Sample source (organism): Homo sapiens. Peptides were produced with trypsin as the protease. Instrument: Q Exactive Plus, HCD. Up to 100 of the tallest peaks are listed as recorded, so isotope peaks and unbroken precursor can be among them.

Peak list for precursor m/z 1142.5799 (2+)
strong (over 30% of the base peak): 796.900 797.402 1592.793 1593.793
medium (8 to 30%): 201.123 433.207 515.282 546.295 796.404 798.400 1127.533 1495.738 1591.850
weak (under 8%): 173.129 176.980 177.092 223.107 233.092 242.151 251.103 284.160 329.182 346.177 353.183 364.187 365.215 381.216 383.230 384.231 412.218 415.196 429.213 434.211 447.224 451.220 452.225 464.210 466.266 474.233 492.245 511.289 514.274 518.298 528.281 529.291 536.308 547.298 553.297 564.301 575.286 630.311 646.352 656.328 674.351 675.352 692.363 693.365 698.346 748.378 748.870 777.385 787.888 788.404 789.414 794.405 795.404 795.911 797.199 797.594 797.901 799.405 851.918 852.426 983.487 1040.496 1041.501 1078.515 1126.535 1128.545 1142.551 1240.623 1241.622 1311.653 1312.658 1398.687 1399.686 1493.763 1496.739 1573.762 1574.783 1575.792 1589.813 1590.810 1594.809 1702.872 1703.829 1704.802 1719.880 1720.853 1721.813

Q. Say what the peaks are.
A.
a2+ 173.129
b2+ 201.123
internal YS-CO 223.107
internal YS-H2O 233.092
internal LQ 242.151
internal YS 251.103
internal SLQ 329.182
b3-H2O+ 346.177
internal PPSA 353.183
b3+ 364.187
b4-H2O+ 433.207
b4-H2O+ isotope 434.211
b4+ 451.220
b4+ isotope 452.225
internal PPSAL 466.266
internal YSLQ 492.245
y4+ 515.282
a5+ 536.308
b5-H2O+ 546.295
b5-H2O+ isotope 547.298
internal PPSALS 553.297
b5+ 564.301
y5+ 630.311
y13++ 656.328
b6-H2O+ 674.351
b6-H2O+ isotope 675.352
b6+ 692.363
b6+ isotope 693.365
y15++ 748.378
y16-H2O++ 787.888
y16++ 796.900
y16++ isotope 797.402
y16++ 2nd isotope 797.901
y17-H2O++ 851.918
y17-H2O++ isotope 852.426
y9+ 983.487
y10+ 1040.496
y10+ isotope 1041.501
y11+ 1127.533
y11+ isotope 1128.545
y12+ 1240.623
y12+ isotope 1241.622
y13+ 1311.653
y13+ isotope 1312.658
y14+ 1398.687
y14+ isotope 1399.686
y15+ 1495.738
y15+ isotope 1496.739
y16-H2O+ 1574.783
y16-H2O+ isotope 1575.792
y16+ 1592.793
y16+ isotope 1593.793
y16+ 2nd isotope 1594.809
y17-NH3+ 1703.829
y17+ 1720.853

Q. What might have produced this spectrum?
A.
* TVYSLQPPSALSGGQPADTQTR(+10.01) 99%